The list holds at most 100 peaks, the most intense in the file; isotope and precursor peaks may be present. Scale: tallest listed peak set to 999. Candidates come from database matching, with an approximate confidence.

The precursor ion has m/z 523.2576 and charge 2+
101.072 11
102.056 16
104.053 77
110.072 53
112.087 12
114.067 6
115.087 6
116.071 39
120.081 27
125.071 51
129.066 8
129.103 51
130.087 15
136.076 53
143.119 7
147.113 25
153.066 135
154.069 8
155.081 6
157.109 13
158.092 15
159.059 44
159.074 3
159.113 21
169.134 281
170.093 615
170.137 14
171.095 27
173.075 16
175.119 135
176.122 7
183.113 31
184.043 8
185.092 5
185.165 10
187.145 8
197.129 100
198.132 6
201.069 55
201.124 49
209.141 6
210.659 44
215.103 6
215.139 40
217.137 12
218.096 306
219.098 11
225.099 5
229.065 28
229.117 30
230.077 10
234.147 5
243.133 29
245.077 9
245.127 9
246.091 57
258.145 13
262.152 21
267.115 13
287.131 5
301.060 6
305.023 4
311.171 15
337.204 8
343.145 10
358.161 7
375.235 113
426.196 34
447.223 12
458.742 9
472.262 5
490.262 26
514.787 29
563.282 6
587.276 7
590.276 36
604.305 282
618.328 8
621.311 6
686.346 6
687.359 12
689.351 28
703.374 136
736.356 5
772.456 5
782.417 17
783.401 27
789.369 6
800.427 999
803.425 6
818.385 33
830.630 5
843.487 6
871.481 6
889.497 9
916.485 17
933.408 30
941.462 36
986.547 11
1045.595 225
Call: NMPVNDLSR
ID confidence: secure, 99%
Modified residues: none; Theoretical neutral mass: 1044.5022 Da; Mass error: -1.5 ppm; Bond coverage: 7 of 8; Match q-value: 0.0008; Source protein: Phosphate acetyltransferase (pta, P39646); Location: 296-304; Precursor neutral mass: 1044.501 Da; Specificity: one end was not made by the enzyme
Labelled peaks:
- 175.119: y1 +R
- 262.152: y2 +S
- 375.235: y3 +L
- 490.262: y4 +D
- 604.305: y5 +N
- 703.374: y6 +V
- 800.427: y7 +P
- 246.091: b2 +NM
- 343.145: b3 +P
- 157.109: y1-H2O
- 158.092: y1-NH3
- 245.127: y2-NH3
- 587.276: y5-NH3
- 686.346: y6-NH3
- 782.417: y7-H2O
- 783.401: y7-NH3
- 229.065: b2-NH3
- 218.096: a2
- 169.134: internal PV-CO
- 183.113: internal LS-H2O
- 197.129: internal PV
- 201.124: internal LS
- 229.117: internal DL
- 230.077: internal ND
- 311.171: internal PVN
- 426.196: internal PVND
- 104.053: imm(M)
- 112.087: imm(R-NH3)
- 170.137: internal PV-CO M+1
- 176.122: y1 M+1
- 198.132: internal PV M+1
- 219.098: a2 M+1

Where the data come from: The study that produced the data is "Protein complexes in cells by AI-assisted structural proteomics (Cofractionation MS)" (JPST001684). The sample analysed here came from Bacillus subtilis subsp. subtilis str. 168. Sample conditions: strain: 168. The peptides come from proteins digested with trypsin. The peptides were measured on Q Exactive.